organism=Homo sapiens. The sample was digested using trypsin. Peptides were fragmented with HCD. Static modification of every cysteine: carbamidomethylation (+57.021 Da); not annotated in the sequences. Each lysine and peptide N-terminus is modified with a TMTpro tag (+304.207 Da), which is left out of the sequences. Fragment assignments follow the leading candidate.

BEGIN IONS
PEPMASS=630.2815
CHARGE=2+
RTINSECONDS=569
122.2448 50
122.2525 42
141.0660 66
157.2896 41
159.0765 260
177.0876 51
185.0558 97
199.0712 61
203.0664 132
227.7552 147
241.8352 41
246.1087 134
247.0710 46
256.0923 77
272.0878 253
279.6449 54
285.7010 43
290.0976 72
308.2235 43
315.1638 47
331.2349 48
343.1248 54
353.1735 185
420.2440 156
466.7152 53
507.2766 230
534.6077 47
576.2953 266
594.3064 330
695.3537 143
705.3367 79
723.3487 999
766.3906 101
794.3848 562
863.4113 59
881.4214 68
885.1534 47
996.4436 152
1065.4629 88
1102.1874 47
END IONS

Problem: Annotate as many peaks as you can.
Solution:
177.0876  y2+ +AS
420.2440  b1+ +D
507.2766  b2+ +S
594.3064  b3+ +S
723.3487  b4+ +E
794.3848  b5+ +A
881.4214  b6+ +S
996.4436  b7+ +D
159.0765  y2-H2O+
246.1087  y3-H2O+
576.2953  b3-H2O+
705.3367  b4-H2O+
863.4113  b6-H2O+
1065.4629  b8-H2O+
695.3537  a4+
766.3906  a5+
185.0558  internal-SD-H2O
203.0664  internal-SD
272.0878  internal-SDS-H2O
290.0976  internal-SDS

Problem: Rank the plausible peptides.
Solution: DSSEASDSAS - 0.99

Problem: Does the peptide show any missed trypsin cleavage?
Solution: None.

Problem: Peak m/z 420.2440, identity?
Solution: The signal at m/z 420.2440 corresponds to b1+, namely the first residue (D), charge 1+.

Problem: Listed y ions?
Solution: y2.